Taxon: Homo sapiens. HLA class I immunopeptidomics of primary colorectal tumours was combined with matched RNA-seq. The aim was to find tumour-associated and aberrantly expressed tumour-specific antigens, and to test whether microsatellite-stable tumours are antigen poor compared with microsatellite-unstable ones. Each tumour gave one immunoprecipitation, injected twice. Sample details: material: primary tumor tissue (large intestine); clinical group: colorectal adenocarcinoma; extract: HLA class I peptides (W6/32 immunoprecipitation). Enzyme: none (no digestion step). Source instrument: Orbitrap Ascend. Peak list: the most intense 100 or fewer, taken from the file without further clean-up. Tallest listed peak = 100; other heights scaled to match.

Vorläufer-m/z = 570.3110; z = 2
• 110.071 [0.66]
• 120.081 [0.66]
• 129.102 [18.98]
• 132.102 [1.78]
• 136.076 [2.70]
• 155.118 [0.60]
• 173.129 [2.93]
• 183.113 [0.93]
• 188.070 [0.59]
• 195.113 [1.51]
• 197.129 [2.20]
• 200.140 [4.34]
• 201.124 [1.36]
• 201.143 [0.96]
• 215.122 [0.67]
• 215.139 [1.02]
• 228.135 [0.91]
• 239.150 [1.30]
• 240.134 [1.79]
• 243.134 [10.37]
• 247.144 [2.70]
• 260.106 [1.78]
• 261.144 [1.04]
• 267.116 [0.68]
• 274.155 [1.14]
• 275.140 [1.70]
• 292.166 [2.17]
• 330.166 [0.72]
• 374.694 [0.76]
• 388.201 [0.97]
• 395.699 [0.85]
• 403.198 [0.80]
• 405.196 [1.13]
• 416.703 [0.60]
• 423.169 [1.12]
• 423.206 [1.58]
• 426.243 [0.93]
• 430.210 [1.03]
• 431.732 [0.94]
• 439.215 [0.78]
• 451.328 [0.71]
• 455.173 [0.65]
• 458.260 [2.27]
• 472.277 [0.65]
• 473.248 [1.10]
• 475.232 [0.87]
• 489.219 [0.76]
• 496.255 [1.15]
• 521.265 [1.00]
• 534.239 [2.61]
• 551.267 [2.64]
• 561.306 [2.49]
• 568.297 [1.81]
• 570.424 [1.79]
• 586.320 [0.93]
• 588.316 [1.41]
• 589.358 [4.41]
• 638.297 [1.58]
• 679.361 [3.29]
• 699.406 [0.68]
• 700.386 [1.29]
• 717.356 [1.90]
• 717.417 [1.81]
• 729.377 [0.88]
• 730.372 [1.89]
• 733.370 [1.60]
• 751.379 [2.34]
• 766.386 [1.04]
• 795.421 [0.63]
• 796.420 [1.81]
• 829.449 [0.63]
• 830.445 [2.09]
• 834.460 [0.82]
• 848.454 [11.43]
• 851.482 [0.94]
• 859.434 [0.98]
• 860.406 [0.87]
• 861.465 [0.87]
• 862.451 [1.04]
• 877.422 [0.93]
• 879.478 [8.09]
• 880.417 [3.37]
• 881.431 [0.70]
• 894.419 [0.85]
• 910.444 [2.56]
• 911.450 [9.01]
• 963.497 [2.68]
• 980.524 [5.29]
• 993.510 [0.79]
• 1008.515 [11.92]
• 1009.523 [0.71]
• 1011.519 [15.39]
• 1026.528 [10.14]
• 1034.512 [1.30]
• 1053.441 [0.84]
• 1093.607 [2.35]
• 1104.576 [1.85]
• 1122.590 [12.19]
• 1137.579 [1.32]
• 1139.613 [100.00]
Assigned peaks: precursor 1139.61, y8 1011.52, b8 1008.52, y7 848.45, y2-H2O 243.13, b7 879.48, a8 980.52, y5 589.36, b5 679.36, immonium Y 136.08, b4 551.27, b4-NH3 534.24, precursor-H2O++ 561.31, internal KSLE 458.26, b2 292.17, y7-H2O 830.45, y6 717.42, y1 132.10, b2-NH3 275.14, b3 423.21, y6-NH3 700.39, b8-NH3++ 496.26, b2-H2O 274.16, b3-H2O 405.20, internal YMQ 423.17, y2 261.14, b7-NH3 862.45, b6 766.39, internal MQK 388.20, b7-NH3++ 431.73, a7 851.48, internal MQKS 475.23, b7-H2O 861.47, y8-H2O 993.51, b6-H2O++ 374.69, internal SLE 330.17, b8 M+1 1009.52, y6-H2O 699.41
Peptide matches:
1. KYMQKSLEL (very strong)
Chemical formula: C51H86N12O15S; Monoisotopic mass: 1138.6056 Da; Mass error: +1.6 ppm; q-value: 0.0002; From protein: Tetratricopeptide repeat protein 14 (TTC14, Q96N46); Residues: 427-435; Species: Homo sapiens; Measured neutral mass: 1138.607 Da